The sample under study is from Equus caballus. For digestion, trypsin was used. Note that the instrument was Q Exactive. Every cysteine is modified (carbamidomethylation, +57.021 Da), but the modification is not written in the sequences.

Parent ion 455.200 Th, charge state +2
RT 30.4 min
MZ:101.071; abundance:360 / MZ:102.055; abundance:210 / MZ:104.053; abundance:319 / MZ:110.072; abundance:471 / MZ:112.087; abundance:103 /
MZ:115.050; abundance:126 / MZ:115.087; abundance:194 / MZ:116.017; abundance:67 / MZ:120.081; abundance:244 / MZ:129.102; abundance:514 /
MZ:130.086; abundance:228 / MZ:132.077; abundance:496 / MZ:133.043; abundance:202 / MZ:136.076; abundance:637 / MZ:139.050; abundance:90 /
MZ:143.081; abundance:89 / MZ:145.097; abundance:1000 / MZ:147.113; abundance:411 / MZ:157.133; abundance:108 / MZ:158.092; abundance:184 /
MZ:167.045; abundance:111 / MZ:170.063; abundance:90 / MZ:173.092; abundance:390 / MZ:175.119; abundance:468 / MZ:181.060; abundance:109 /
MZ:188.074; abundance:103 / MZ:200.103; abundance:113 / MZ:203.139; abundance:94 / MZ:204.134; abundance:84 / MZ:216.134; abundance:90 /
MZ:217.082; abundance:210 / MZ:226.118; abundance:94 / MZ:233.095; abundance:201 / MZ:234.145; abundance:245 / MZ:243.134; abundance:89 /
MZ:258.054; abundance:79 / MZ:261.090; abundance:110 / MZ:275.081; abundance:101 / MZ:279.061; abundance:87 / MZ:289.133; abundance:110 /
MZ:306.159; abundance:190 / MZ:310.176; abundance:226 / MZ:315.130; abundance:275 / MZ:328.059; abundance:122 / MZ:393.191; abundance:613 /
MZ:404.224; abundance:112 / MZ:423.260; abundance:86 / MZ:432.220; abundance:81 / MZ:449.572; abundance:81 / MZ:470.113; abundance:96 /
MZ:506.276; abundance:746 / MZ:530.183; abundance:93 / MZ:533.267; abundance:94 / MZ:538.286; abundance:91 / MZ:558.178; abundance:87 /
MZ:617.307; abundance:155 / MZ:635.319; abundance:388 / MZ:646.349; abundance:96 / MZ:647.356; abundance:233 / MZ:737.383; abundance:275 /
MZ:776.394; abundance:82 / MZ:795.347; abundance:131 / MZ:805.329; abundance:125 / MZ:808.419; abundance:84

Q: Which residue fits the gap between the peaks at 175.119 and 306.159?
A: Gap: 131.040 | Match: methionine (M) | Residue mass: 131.040

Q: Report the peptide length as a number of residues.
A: Residues: 7.

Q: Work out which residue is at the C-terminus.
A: R = arginine.

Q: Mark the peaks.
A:
m/z 175.12: y1+ +R
m/z 306.16: y2+ +M
m/z 393.19: y3+ +S
m/z 506.28: y4+ +L
m/z 635.32: y5+ +E
m/z 795.35: y6+ +C
m/z 275.08: b2+ +NC
m/z 158.09: y1-NH3+
m/z 289.13: y2-NH3+
m/z 617.31: y5-H2O+
m/z 258.05: b2-NH3+
m/z 102.06: imm(E)
m/z 104.05: imm(M)
m/z 112.09: imm(R-NH3)
m/z 133.04: imm(C(cam))

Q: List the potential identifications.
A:
1) NCELSMR (confident, 99%)